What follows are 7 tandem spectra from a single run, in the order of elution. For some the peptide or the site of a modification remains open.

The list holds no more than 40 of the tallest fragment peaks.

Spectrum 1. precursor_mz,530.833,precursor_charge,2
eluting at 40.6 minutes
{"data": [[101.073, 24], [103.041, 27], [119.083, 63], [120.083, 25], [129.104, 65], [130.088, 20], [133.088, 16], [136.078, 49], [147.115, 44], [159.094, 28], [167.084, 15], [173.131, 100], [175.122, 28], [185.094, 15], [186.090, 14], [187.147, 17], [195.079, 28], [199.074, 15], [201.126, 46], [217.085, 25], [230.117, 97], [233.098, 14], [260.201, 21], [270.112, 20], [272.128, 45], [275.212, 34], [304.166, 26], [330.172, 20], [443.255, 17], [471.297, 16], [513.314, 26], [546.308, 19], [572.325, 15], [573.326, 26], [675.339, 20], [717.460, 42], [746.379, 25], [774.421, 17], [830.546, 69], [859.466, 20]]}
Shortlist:
1. TQLSELLKK picked at isotope +1	0.98
Elemental formula: C47H86N12O15
Share of listed intensity explained: 36%
Measured neutral mass: 1059.651 Da (M+1 peak)
Peak labels: 147.115 = y1, 275.212 = y2, 717.460 = y6, 830.546 = y7, 230.117 = b2, 129.104 = y1-H2O, 130.088 = y1-NH3, 471.297 = y8-NH3 2+, 330.172 = internal LSE, 443.255 = internal LSEL, 101.073 = imm(Q)

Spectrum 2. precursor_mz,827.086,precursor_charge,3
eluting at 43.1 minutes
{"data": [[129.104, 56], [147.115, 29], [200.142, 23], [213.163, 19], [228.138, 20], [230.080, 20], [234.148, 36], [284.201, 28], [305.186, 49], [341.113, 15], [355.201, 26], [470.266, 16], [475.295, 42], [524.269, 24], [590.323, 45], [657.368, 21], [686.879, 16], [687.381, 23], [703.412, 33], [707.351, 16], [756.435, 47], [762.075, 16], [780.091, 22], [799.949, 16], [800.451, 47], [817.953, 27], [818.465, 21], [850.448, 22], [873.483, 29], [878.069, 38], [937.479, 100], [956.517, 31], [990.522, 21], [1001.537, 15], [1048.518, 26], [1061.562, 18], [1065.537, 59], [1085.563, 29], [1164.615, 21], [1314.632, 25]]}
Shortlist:
1. AKVETQVAEENN[Deamidated]VQSM[Oxidation]IDGLASK picked at isotope +1	0.45
2. AKVETQVAEEN[Deamidated]NVQSM[Oxidation]IDGLASK picked at isotope +1	0.40
Measured neutral mass: 2478.236 Da (M+1 peak)
Peak labels (best match): 147.115 = y1, 234.148 = y2, 305.186 = y3, 475.295 = y5, 590.323 = y6, 703.412 = y7, 850.448 = y8, 937.479 = y9, 1065.537 = y10, 1164.615 = y11, 200.142 = b2, 657.368 = b6, 756.435 = b7, 956.517 = b9, 1085.563 = b10, 1314.632 = b12, 707.351 = b13 2+, 129.104 = y1-H2O, 873.483 = y9-CH4SO, 1001.537 = y10-CH4SO, 1048.518 = y10-NH3, 524.269 = y10-H2O 2+, 228.138 = internal QV, 230.080 = internal NN[Deamidated]

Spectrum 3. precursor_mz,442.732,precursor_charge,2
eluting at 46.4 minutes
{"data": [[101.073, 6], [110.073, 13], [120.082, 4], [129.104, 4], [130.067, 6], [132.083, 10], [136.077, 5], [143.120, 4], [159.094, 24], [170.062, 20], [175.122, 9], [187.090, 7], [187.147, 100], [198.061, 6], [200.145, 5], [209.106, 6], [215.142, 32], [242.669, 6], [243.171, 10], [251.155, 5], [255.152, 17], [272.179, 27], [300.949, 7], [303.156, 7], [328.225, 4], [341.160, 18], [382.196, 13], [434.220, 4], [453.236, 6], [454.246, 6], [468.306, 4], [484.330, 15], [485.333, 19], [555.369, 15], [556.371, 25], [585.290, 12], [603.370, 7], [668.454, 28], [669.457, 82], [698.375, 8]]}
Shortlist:
1. WIMLHAN	0.80
Measured neutral mass: 883.449 Da
Peak labels: 341.160 = y3, 454.246 = y4, 585.290 = y5, 698.375 = y6, 272.179 = a2, 434.220 = precursor-NH3 2+, 110.073 = imm(H), 159.094 = imm(W)

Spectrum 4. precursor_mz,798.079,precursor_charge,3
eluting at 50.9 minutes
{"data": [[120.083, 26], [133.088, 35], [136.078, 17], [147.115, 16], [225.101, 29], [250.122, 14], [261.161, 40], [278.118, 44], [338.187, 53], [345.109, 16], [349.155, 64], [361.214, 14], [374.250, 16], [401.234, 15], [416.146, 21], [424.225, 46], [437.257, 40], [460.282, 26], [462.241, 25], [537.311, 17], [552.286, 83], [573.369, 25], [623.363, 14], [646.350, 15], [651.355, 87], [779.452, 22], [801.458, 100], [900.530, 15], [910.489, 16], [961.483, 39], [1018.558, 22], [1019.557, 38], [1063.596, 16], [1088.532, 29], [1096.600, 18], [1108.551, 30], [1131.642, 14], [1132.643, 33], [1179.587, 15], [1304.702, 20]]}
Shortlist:
1. FHVAEAFTGQPGSYVPVSETIR	0.60
Measured neutral mass: 2391.215 Da
Peak labels: 801.458 = y7, 401.234 = y7 2+, 900.530 = y8, 1063.596 = y9, 1304.702 = y12, 1088.532 = b10, 120.083 = imm(F), 136.078 = imm(Y)

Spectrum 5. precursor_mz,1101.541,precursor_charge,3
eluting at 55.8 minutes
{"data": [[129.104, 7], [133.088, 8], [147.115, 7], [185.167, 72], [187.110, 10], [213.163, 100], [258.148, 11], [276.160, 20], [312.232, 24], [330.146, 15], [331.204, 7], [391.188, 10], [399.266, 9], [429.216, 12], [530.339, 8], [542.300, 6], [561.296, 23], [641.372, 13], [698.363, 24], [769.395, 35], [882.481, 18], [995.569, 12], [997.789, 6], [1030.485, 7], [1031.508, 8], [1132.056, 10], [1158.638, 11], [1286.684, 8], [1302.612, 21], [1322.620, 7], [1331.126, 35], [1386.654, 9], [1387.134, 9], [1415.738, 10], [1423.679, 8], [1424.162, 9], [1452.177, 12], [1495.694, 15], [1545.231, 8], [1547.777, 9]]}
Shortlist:
1. VIVSGGQGPDESDTEANVMEQYLIAHGIDEK picked at isotope +1	0.99
Elemental formula: C140H221N37O53S
Share of listed intensity explained: 85%
Measured neutral mass: 3301.601 Da (M+1 peak)
Peak labels: 147.115 = y1, 276.160 = y2, 391.188 = y3, 561.296 = y5, 698.363 = y6, 769.395 = y7, 882.481 = y8, 995.569 = y9, 1158.638 = y10, 1286.684 = y11, 1415.738 = y12, 1132.056 = y20 2+, 1302.612 = y23 2+, 1331.126 = y24 2+, 1452.177 = y27 2+, 1495.694 = y28 2+, 1545.231 = y29 2+, 1030.485 = y29 3+, 213.163 = b2, 312.232 = b3, 399.266 = b4, 641.372 = b7, 129.104 = y1-H2O, 258.148 = y2-H2O, 1322.620 = y24-NH3 2+, 185.167 = a2, 187.110 = internal VS, 330.146 = internal SGGQ

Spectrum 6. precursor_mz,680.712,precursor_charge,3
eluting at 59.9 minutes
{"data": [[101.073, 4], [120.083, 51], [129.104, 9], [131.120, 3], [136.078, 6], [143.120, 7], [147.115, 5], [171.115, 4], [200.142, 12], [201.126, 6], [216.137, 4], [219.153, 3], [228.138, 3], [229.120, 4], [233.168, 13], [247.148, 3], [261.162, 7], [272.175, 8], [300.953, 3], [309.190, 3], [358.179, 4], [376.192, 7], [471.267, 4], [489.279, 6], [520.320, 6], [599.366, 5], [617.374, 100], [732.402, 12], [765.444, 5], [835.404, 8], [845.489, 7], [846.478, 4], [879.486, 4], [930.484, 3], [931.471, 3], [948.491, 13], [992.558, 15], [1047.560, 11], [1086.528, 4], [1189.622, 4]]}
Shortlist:
1. SKQQTFDLVFLDPPYLK picked at isotope +1	0.99
Elemental formula: C97H147N21O27
Share of listed intensity explained: 81%
Measured neutral mass: 2039.114 Da (M+1 peak)
Peak labels: 147.115 = y1, 520.320 = y4, 617.374 = y5, 309.190 = y5 2+, 732.402 = y6, 845.489 = y7, 992.558 = y8, 216.137 = b2, 835.404 = b7, 948.491 = b8, 1047.560 = b9, 129.104 = y1-H2O, 930.484 = b8-H2O, 931.471 = b8-NH3, 201.126 = internal DL-CO, 219.153 = internal VF-CO, 229.120 = internal DL, 233.168 = internal FL-CO, 247.148 = internal VF, 261.162 = internal FL, 358.179 = internal QQT, 376.192 = internal FDL, 471.267 = internal PPYL, 101.073 = imm(Q), 120.083 = imm(F), 136.078 = imm(Y)

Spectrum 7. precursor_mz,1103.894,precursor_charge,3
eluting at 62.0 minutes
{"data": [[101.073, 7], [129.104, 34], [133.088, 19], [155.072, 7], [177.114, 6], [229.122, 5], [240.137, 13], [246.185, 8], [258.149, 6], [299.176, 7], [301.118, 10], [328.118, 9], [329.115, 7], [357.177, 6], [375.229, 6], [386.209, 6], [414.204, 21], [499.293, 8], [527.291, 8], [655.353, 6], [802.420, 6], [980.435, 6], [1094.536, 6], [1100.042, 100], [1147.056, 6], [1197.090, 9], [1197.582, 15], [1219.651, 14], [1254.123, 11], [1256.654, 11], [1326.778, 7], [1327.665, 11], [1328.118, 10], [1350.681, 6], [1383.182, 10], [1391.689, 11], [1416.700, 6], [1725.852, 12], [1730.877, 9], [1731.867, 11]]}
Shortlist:
1. IDQGIQFLTN[Deamidated]NMQLFQC[Carbamidomethyl]PVC[Carbamidomethyl]HAAFVEVK picked at isotope +1	0.35
2. IDQGIQFLTNN[Deamidated]MQLFQC[Carbamidomethyl]PVC[Carbamidomethyl]HAAFVEVK picked at isotope +1	0.35
3. IDQGIQFLTNNMQ[Deamidated]LFQC[Carbamidomethyl]PVC[Carbamidomethyl]HAAFVEVK picked at isotope +1	0.10
4. IDQGIQFLTNNMQLFQ[Deamidated]C[Carbamidomethyl]PVC[Carbamidomethyl]HAAFVEVK picked at isotope +1	0.10
Measured neutral mass: 3308.660 Da (M+1 peak)
Peak labels (best match): 246.185 = y2, 375.229 = y3, 1256.654 = y11, 1416.700 = y12, 1147.056 = y19 2+, 1197.582 = y20 2+, 1254.123 = y21 2+, 1327.665 = y22 2+, 1391.689 = y23 2+, 229.122 = b2, 357.177 = b3, 414.204 = b4, 527.291 = b5, 655.353 = b6, 802.420 = b7, 129.104 = y1-H2O, 1383.182 = y23-NH3 2+, 386.209 = a4, 499.293 = a5, 299.176 = internal QGI, 301.118 = internal DQG, 101.073 = imm(Q)

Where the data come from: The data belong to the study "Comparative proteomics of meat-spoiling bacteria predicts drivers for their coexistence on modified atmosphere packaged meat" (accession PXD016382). For digestion, trypsin was used. The fragmentation method was HCD, and the measurements were made on Q Exactive HF-X.